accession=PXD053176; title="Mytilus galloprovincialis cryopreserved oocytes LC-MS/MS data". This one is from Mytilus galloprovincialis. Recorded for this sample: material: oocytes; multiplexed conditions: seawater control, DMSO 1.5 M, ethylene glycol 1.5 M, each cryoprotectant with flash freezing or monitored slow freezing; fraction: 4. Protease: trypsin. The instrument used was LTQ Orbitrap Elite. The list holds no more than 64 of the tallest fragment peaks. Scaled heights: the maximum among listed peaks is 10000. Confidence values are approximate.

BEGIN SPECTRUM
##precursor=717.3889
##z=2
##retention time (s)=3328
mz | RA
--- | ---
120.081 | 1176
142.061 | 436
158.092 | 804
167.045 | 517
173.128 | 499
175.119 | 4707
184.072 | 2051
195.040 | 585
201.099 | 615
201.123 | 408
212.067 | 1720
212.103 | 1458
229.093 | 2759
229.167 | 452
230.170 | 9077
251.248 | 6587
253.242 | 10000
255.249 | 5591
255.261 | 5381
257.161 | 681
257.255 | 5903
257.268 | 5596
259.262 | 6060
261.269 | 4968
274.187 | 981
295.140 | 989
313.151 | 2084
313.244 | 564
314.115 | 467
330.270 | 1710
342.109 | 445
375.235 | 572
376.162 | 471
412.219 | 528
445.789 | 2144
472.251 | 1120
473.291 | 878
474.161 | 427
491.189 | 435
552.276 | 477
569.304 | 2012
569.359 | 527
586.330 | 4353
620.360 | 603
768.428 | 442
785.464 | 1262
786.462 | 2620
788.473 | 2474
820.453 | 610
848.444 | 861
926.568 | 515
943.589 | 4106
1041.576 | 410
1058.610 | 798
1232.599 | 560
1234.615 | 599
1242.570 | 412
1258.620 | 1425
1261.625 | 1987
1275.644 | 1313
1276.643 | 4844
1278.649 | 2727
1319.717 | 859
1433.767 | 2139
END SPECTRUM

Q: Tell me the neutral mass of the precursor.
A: Mass (neutral) 1432.763 Da, computed as (m/z − 1.00728) × 2.

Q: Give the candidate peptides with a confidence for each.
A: NNFDK[+229.1629]PNTVR (prob. 99%)

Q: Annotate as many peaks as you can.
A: immonium F = 120.081, y1-17 = 158.092, y1 = 175.119, a2 = 201.099, b2-17 = 212.067, b2 = 229.093, cleaved tag = 230.170, y2-17 = 257.161, y2 = 274.187, internal PNT-18 = 295.140, internal PNT = 313.151, y3 = 375.235, b3 = 376.162, internal PNTV = 412.219, y4-17 = 472.251, b4-17 = 474.161, b4 = 491.189, y5-17 = 569.304, internal K[+229.1629]PN = 569.359, y5 = 586.330, internal FDK[+229.1629] = 620.360, a5 = 820.453, b5 = 848.444, y6-17 = 926.568, y6 = 943.589, y7 = 1058.610, y9 = 1319.717, precursor = 1433.767

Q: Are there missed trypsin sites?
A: No missed cleavages.